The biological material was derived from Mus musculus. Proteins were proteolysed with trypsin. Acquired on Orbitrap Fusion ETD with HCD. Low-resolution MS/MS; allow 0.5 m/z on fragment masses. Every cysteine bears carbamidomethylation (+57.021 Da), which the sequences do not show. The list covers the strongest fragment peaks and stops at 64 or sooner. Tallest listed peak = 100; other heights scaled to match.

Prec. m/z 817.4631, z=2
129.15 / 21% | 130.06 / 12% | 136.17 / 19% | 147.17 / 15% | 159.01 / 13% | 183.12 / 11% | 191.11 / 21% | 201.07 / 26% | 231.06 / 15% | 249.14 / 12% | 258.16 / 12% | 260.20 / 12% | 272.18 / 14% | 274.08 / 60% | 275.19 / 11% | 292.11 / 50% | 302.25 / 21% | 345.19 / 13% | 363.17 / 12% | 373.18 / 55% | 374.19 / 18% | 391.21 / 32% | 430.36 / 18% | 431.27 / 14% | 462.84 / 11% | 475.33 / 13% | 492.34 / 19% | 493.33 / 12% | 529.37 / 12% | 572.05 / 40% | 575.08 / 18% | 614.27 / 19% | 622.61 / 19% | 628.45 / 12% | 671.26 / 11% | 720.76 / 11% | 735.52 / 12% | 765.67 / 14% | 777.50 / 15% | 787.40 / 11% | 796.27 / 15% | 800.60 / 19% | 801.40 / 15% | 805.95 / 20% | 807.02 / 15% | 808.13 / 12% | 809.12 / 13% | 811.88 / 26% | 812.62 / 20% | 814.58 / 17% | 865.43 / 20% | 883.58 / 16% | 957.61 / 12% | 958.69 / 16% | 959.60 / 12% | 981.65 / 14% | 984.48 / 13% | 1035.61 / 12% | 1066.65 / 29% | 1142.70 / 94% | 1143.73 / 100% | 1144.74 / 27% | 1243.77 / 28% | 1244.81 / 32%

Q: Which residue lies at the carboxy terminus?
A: Residue: lysine (K).

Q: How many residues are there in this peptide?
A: The peptide is 15 residues long.

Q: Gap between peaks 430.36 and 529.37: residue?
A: Observed difference: 99.01. Matching residue: valine (V). Residue mass: 99.07.

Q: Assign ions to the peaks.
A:
* 147.17 = y1 +K
* 260.20 = y2 +L
* 430.36 = y4 +GI
* 529.37 = y5 +V
* 628.45 = y6 +V
* 958.69 = y9 +TTQ
* 1142.70 = y11 +PS
* 572.05 = y11(2+)
* 1243.77 = y12 +T
* 622.61 = y12(2+)
* 191.11 = b1 +[+43.0058]-F
* 292.11 = b2 +T
* 391.21 = b3 +V
* 492.34 = b4 +T
* 777.50 = b7 +PST
* 129.15 = y1-18
* 274.08 = b2-18
* 363.17 = a3
* 373.18 = b3-18 or y3
* 959.60 = y9 13C

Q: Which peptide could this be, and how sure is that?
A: [+43.0058]-FTVTPSTTQVVGILK (confidence 0.90)

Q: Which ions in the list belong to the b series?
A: b1, b2, b3, b4 and b7.

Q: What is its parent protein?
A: F-actin-capping protein subunit alpha-2 (Capza2, P47754), residues 179 to 193.

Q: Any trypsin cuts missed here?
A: Count: 0.

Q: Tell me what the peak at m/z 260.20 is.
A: The peak at m/z 260.20 is the ion y2, which here means the last 2 residues (LK), charge 1+.